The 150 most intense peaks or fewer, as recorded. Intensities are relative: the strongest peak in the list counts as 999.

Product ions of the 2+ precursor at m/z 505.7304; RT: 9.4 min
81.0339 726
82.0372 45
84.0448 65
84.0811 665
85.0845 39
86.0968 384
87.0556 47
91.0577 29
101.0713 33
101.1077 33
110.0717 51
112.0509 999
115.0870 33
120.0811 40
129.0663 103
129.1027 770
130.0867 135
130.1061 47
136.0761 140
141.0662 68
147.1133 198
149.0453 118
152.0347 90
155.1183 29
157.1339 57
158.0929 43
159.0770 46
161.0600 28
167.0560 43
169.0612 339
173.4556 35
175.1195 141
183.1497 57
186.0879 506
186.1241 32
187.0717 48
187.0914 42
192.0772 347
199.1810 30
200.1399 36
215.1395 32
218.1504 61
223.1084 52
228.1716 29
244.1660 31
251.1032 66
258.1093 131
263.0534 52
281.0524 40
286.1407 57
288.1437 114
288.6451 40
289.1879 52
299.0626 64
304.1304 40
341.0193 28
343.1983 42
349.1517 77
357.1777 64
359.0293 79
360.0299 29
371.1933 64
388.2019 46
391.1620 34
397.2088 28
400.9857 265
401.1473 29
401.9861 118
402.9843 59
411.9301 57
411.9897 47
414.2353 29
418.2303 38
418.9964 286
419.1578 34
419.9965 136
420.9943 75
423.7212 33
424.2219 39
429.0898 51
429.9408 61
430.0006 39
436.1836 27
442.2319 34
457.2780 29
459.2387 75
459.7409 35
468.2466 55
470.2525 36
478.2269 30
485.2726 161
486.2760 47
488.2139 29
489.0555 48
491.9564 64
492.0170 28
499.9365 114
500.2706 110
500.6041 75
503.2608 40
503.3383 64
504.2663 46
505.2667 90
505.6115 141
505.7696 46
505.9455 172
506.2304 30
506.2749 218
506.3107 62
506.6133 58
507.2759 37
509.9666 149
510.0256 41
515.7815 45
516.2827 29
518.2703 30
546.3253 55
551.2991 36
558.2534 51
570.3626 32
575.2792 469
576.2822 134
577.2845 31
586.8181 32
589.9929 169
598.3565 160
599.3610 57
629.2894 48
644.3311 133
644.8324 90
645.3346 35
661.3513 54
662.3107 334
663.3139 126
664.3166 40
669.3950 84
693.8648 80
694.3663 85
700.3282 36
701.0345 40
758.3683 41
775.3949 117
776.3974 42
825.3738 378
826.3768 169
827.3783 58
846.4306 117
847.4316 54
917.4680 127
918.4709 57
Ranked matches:
- GQYSPTSDR [99%]
PTMs: none
Elemental formula: C41H63N13O17
Calculated mass: 1009.4465 Da
Explained intensity: 23%
Backbone bonds with an ion: 5 of 8
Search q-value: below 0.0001
Fragment ions: y1 (175.1195); y4 (478.2269); y5 (575.2792); y5^2 (288.1437); y6 (662.3107); y7 (825.3738); b2 (186.0879); b3 (349.1517); b4 (436.1836); y5-NH3 (558.2534); b2-NH3 (169.0612); b4-NH3 (419.1578); a2 (158.0929); SPT internal (286.1407); Imm-Q-NH3 (84.0448); Imm-Q (101.0713); Imm-Y (136.0761); b2 M+1 (187.0914); y5^2 M+1 (288.6451); y5 M+1 (576.2822); y5 M+2 (577.2845); y6 M+1 (663.3139); y6 M+2 (664.3166); y7 M+1 (826.3768); y7 M+2 (827.3783)

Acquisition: Proteins extracted from anaerobic cultures, FASP trypsin digestion (30 kDa filters), desalted; 1 µg peptides on XSelect CSH C18 nanoLC, 90 min gradient, Orbitrap Fusion DDA, HCD MS2 at 30,000 resolution, 5 m/z isolation window. Recorded for this sample: organism: mouse cecal microbiota; treatment: 100% U-13C glucose labelling; medium: deoxygenated M9 medium with 0.3 g/L sodium thioglycolate; setting: anaerobic incubation. Proteins were digested with trypsin. Which instrument and fragmentation? Orbitrap Fusion Lumos and HCD.